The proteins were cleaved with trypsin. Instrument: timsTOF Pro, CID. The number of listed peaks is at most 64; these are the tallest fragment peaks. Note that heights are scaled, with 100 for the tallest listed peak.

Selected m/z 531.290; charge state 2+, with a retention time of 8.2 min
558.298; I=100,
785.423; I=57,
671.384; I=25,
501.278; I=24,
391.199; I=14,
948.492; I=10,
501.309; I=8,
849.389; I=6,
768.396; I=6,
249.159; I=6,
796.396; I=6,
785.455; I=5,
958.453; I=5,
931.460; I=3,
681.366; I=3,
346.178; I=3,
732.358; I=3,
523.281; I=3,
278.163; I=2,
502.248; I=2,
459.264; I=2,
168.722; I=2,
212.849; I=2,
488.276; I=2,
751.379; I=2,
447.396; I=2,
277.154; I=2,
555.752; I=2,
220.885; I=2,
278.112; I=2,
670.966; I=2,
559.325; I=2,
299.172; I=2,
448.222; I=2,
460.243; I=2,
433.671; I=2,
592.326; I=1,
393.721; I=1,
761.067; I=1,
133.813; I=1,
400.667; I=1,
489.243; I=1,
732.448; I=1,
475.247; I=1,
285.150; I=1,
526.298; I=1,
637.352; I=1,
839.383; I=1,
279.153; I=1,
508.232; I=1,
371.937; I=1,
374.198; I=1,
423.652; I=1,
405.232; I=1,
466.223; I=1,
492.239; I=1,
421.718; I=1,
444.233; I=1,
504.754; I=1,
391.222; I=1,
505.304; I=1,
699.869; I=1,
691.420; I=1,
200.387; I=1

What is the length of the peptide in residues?
A total of 10 residues.

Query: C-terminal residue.
Arginine [R].

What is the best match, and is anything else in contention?
LYNIGPAASR
Match probability: 0.99

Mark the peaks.
a2	249.159
b2	277.154
internal YN	278.112
b3	391.199
internal YNIG	448.222
y5	501.278
y6	558.298
y7	671.384
y8-NH3	768.396
y8	785.423
y9-NH3	931.460
y9	948.492

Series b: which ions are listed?
b2 and b3.